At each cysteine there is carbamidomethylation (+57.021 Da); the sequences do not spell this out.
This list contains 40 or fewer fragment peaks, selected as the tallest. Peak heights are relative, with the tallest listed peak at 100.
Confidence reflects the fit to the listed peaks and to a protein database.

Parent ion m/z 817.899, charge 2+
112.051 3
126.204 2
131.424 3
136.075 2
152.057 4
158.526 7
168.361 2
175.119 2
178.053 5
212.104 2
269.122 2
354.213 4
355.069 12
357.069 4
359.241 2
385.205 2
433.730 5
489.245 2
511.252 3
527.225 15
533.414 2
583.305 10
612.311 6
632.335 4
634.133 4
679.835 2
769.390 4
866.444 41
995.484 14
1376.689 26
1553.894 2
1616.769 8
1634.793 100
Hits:
- (-17.03)-QFPNGIEPHGTDALR (99%)
Modified residues: cyclisation to pyroglutamate on the N-terminus
Theoretical neutral mass: 1633.7849 Da
Backbone bonds with an ion: 9 of 14
Protein: Valine--tRNA ligase (valS, Q8XCB3)
Neutral mass: 1633.783 Da
Order taken from the database: Q1-F2, P3-N4, G10-D12, A13-L14
Peaks accounted for: 175.12 y1; 212.10 internal PN; 269.12 internal PNG; 359.24 y3; 385.21 y7^2+; 433.73 y8^2+; 489.25 y9-H2O^2+; 511.25 internal PNGIE; 527.23 b5; 583.31 y11^2+; 632.34 y6; 679.84 y13-H2O^2+; 769.39 y7; 866.44 y8; 995.48 y9; 1376.69 y13; 1634.79 precursor

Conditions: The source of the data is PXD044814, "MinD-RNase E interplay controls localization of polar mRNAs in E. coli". Sample source (organism): Escherichia coli. Experimental condition: strain: chi1488 (minicell-producing); material: minicells (cell poles); extract: anti-GFP pull-down of MS2-GFP-bound RNA, on-bead tryptic digest. Protein cleavage by trypsin. Mass spectrometer: Q Exactive Plus. Note that fragments of known charge are reported as if singly charged.